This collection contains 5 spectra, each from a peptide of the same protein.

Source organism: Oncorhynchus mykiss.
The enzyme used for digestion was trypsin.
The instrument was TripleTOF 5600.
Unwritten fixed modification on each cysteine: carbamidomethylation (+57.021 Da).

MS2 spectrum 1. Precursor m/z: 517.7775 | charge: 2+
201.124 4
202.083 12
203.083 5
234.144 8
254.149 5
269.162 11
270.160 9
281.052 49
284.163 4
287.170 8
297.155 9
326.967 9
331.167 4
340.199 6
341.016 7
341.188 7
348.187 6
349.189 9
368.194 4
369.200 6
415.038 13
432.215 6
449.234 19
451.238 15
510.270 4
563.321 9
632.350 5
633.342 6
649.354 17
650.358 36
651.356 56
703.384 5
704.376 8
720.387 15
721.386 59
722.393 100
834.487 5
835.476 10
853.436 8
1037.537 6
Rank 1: GGSLASITNSK
Posterior probability: 99%
Fragment matches:
m/z 234.144: y2 +SK
m/z 348.187: y3 +N
m/z 449.234: y4 +T
m/z 649.354: y6 +SI
m/z 720.387: y7 +A
m/z 202.083: b3 +GGS
m/z 297.155: b4-H2O
m/z 368.194: b5-H2O

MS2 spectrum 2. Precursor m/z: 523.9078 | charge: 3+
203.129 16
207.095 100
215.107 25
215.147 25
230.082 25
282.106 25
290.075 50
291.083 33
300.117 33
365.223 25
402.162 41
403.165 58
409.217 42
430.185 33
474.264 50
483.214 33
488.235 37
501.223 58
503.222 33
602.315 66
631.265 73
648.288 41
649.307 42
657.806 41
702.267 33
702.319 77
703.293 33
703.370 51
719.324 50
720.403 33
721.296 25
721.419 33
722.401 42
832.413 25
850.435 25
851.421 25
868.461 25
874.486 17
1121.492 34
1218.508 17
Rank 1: VDNTAFALCEIETS
Posterior probability: 99%
Fragment matches:
m/z 207.095: y2 +TS
m/z 430.185: b4
m/z 501.223: b5 +A
m/z 648.288: b6 +F
m/z 719.324: b7 +A
m/z 832.413: b8 +L
m/z 1121.492: b10 +CE
m/z 483.214: b5-H2O
m/z 631.265: b6-NH3

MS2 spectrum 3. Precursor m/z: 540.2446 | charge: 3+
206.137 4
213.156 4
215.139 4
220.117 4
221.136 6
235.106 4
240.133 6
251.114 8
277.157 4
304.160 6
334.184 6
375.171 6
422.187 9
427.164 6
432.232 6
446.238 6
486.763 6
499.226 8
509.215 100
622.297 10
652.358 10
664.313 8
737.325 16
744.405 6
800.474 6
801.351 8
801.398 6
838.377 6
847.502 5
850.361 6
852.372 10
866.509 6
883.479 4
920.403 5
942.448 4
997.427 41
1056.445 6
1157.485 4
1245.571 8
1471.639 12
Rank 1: FGEKTGFDDISCSR
Posterior probability: 99%
Fragment matches:
m/z 422.187: y3 +CSR
m/z 509.215: y4 +S
m/z 622.297: y5 +I
m/z 737.325: y6 +D
m/z 1056.445: y9 +GFD
m/z 1157.485: y10 +T
m/z 1471.639: y13 +GEK
m/z 997.427: b9
m/z 499.226: b9^2+

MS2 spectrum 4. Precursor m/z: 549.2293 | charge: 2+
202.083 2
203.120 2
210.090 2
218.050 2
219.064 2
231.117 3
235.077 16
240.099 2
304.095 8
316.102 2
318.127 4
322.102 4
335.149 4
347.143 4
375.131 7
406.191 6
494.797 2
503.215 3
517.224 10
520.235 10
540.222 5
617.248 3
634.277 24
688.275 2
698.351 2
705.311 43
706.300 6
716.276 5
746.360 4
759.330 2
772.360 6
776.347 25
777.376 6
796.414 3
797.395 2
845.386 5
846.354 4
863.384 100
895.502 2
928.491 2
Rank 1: SM[Oxidation]SAANNACR
Posterior probability: 99%
Fragment matches:
m/z 335.149: y2 +CR
m/z 406.191: y3 +A
m/z 520.235: y4 +N
m/z 634.277: y5 +N
m/z 705.311: y6 +A
m/z 776.347: y7 +A
m/z 863.384: y8 +S
m/z 235.077: b2 +SM[Oxidation]
m/z 322.102: b3 +S
m/z 318.127: y2-NH3
m/z 503.215: y4-NH3
m/z 617.248: y5-NH3
m/z 688.275: y6-NH3
m/z 759.330: y7-NH3
m/z 845.386: y8-H2O
m/z 846.354: y8-NH3
m/z 304.095: b3-H2O
m/z 375.131: b4-H2O
m/z 540.222: parent-H2O^2+

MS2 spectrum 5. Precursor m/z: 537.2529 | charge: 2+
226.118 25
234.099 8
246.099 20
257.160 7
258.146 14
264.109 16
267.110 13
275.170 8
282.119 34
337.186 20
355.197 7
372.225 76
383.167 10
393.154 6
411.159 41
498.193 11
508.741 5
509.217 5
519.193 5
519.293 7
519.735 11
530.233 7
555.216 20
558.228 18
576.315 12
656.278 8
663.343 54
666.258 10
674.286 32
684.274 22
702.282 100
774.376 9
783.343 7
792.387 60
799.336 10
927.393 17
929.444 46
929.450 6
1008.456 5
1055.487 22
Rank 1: GSHESGFPQK
Posterior probability: 99%
Fragment matches:
m/z 275.170: y2 +QK
m/z 372.225: y3 +P
m/z 519.293: y4 +F
m/z 576.315: y5 +G
m/z 663.343: y6 +S
m/z 792.387: y7 +E
m/z 929.450: y8 +H
m/z 508.741: y9^2+ +S
m/z 282.119: b3 +GSH
m/z 411.159: b4 +E
m/z 498.193: b5 +S
m/z 555.216: b6 +G
m/z 702.282: b7 +F
m/z 799.336: b8 +P
m/z 927.393: b9 +Q
m/z 257.160: y2-H2O
m/z 258.146: y2-NH3
m/z 355.197: y3-NH3
m/z 774.376: y7-H2O
m/z 264.109: b3-H2O
m/z 393.154: b4-H2O
m/z 684.274: b7-H2O
m/z 383.167: a4
m/z 674.286: a7
m/z 226.118: internal PQ
m/z 267.110: internal HE

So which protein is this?
C-type lectin domain-containing protein (GSONMT00064360001, A0A060W1N4).

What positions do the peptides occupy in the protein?
SMSAANNACR (72-81), GGSLASITNSK (84-94), GSHESGFPQK (112-121), FGEKTGFDDISCSR (144-157), VDNTAFALCEIETS (158-171).

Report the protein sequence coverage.
They account for 59 of the protein's 171 residues (35%).